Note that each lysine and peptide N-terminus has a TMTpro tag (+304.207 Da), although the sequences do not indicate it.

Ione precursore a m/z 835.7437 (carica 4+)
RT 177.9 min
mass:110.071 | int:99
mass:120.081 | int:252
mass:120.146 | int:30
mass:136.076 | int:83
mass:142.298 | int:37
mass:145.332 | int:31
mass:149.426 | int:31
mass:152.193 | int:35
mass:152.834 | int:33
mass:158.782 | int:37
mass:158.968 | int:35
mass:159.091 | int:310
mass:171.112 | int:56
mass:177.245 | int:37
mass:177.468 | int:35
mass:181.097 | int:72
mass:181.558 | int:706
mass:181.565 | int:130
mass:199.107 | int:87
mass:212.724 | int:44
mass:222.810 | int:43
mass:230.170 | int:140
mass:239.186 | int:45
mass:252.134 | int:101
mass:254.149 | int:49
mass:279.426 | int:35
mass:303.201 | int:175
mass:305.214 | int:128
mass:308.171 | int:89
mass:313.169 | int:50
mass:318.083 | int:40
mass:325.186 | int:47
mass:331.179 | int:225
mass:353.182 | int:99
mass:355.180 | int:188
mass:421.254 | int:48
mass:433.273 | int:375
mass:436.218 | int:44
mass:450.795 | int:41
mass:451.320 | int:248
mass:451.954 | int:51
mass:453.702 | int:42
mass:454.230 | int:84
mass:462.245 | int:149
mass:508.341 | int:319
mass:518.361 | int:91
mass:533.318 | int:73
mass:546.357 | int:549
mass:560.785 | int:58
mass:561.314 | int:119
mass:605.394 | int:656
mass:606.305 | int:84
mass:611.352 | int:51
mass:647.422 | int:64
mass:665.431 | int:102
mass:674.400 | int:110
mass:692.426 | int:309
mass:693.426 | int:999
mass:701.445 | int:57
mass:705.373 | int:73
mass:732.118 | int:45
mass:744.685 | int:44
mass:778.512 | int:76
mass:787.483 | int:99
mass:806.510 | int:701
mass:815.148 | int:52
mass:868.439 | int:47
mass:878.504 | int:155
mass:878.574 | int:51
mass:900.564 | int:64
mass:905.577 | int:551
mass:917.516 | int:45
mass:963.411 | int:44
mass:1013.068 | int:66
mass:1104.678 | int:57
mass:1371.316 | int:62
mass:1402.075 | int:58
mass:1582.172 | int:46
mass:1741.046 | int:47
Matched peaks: 451.320: y1 | 508.341: y2 | 605.394: y3 | 303.201: y3++ | 692.426: y4 | 878.504: y5 | 1104.678: y7 | 433.273: b1 | 546.357: b2 | 693.426: b3 | 806.510: b4 | 905.577: b5 | 518.361: a2 | 665.431: a3 | 778.512: a4 | 171.112: internal VA | 181.097: internal PT-H2O | 199.107: internal PT | 254.149: internal PGV | 308.171: internal VAH | 325.186: internal PGVA | 421.254: internal AHVL | 462.245: internal PGVAH | 561.314: internal PGVAHV | 110.071: imm. H | 120.081: imm. F | 159.091: imm. W | 305.214: tag ion
Suggested sequence: QLFLVPTATTWPGVAHVLLIWSPGK
Probability correct: 0.90
Modified residues: only the fixed ones
Formula: C149[13C]14H253N33[15N]4O37
Mass error: +1.6 ppm
Bonds covered: 11 of 24
Protein match: BLOC-2 complex member HPS6 (HPS6, Q86YV9)
Organism: Homo sapiens

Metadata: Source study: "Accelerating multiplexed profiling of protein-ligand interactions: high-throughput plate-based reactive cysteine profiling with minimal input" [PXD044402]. Sample from Homo sapiens. The sample: strain: HEK293T; material: cell lysate; extract: DBIA-labelled cysteine peptides, streptavidin enrichment. Digested with trypsin. Peptides were fragmented with HCD and the spectra were recorded on Orbitrap Eclipse.